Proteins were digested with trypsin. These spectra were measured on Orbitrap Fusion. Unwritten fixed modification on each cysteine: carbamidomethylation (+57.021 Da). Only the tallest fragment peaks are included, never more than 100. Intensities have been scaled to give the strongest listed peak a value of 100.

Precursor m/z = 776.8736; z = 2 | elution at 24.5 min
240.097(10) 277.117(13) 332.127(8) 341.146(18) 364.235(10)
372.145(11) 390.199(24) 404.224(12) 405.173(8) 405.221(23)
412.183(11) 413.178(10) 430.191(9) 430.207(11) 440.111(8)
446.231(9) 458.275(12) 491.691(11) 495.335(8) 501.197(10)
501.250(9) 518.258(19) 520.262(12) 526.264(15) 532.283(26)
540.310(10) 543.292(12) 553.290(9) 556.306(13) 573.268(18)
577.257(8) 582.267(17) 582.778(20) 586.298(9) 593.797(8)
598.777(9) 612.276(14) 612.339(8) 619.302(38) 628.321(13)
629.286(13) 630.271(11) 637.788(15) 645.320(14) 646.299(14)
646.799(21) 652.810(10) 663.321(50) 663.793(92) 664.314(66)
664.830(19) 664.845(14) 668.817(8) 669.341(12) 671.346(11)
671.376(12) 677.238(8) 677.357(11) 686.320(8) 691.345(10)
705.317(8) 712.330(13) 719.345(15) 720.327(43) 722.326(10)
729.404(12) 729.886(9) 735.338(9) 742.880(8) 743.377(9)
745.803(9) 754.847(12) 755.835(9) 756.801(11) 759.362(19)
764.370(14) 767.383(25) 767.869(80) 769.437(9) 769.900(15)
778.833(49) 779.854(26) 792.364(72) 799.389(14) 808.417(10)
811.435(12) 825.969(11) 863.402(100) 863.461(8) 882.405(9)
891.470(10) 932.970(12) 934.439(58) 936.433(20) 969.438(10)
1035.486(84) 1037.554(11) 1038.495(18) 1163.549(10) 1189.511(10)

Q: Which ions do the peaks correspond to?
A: 332.13 = internal AEM, 390.20 = b3, 404.22 = y3, 405.17 = internal FEQ, 430.19 = internal EQTA, 518.26 = b4, 532.28 = y4, 573.27 = y10-H2O^2, 582.27 = y10^2, 619.30 = b5, 637.79 = y11-H2O^2, 645.32 = y5-H2O, 646.30 = y5-NH3, 646.80 = y11^2, 663.32 = y5, 720.33 = y12^2, 743.38 = b7-H2O, 767.87 = precursor-H2O^2, 792.36 = y6, 863.40 = y7, 934.44 = y8, 1035.49 = y9, 1163.55 = y10

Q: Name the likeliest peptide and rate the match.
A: LFEQTAAEMQTQR, probability 99%

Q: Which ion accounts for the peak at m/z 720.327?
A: The peak at m/z 720.327 is y12^2: the last 12 residues (FEQTAAEMQTQR), charge 2+.

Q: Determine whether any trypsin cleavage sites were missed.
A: None.